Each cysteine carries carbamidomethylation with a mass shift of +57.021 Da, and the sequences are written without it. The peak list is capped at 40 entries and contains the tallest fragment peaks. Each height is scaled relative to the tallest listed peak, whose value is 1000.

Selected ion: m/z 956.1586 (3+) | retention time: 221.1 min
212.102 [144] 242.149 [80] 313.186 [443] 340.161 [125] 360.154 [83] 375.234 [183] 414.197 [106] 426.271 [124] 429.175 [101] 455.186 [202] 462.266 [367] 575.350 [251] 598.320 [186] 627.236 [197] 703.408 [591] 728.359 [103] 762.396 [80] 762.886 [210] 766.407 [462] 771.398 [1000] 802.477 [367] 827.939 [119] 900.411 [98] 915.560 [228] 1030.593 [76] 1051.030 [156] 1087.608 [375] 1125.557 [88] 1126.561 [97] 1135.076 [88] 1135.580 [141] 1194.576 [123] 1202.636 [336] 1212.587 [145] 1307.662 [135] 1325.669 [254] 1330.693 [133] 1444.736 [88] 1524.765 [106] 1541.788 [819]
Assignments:
375.234	y3 +SLR
462.266	y4 +S
575.350	y5 +L
703.408	y6 +Q
802.477	y7 +V
915.560	y8 +L
1030.593	y9 +D
1087.608	y10 +G
1202.636	y11 +D
1330.693	y12 +Q
1444.736	y13 +N
1541.788	y14 +P
771.398	y14^2+
827.939	y15^2+ +L
1051.030	y19^2+
1135.076	y21^2+ +PA
313.186	b3 +ALQ
426.271	b4 +I
598.320	b6 +GD
766.407	b8 +PA
1125.557	b11 +PDF
1212.587	b12 +S
1325.669	b13 +L
1524.765	y14-NH3
762.396	y14-H2O^2+
762.886	y14-NH3^2+
1126.561	y21-NH3^2+
1194.576	b12-H2O
1307.662	b13-H2O
212.102	int(PN)
242.149	int(LQ)
340.161	int(PNQ)
360.154	int(PDF)
414.197	int(QIGD)
455.186	int(PNQD)
627.236	int(PNQDGD)
1135.580	y21^2+ 13C
Putative peptide: ALQIGDPAPDFSLPNQDGDLVQLSSLR, 99%
Monoisotopic mass: 2865.4509 Da | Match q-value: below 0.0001 | Neutral mass: 2865.454 Da

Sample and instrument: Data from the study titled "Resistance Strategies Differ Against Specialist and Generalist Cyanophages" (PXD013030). Recorded for this sample: organism: Synechococcus; treatment: uninfected. For digestion, trypsin was used. Spectra were recorded on Q Exactive using HCD fragmentation.